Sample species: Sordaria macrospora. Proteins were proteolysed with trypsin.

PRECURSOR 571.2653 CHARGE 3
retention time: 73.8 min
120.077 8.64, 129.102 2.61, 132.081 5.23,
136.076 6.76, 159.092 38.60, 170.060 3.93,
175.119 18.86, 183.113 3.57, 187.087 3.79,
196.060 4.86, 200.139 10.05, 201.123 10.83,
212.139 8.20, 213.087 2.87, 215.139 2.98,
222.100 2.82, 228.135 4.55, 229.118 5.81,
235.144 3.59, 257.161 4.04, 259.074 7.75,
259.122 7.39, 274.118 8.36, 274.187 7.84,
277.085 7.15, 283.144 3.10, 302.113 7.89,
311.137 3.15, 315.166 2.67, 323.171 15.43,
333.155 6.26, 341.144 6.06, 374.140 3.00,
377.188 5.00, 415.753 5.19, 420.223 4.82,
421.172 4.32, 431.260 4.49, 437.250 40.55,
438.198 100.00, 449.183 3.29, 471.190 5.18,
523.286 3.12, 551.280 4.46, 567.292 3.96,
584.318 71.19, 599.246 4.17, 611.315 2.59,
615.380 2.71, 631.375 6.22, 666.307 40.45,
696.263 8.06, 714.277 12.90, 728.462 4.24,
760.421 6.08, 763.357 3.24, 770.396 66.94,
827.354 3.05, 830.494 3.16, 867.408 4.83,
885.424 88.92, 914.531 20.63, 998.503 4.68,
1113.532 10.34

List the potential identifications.
EM[+15.9949]PPQDIDWFYVR
P(correct): 99%

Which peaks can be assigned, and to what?
438.198	int PPQD
885.424	y6+
584.318	y4+
770.396	y5+
437.250	y3+
666.307	int PPQDID
159.092	immonium W
175.119	y1+
323.171	int PPQ
714.277	b6+
201.123	int DI-CO
1113.532	y8+
274.118	int DW-CO
696.263	b6-H2O+
302.113	int DW
274.187	y2+
259.074	b2-H2O+
277.085	b2+
136.076	immonium Y
341.144	int PQD
229.118	int DI
471.190	b4+
377.188	y5-NH3++
867.408	y6-H2O+
420.223	y3-NH3+
998.503	y7+
551.280	int PPQDI
599.246	b5+
257.161	y2-NH3+
567.292	y4-NH3+
449.183	int DWF
763.357	b7-CH4SO+
311.137	int FY
283.144	int FY-CO
827.354	b7+
374.140	b3+
213.087	b2-CH4SO+

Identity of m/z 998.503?
m/z 998.503 corresponds to y7+, i.e. the last 7 residues (IDWFYVR), charge 1+.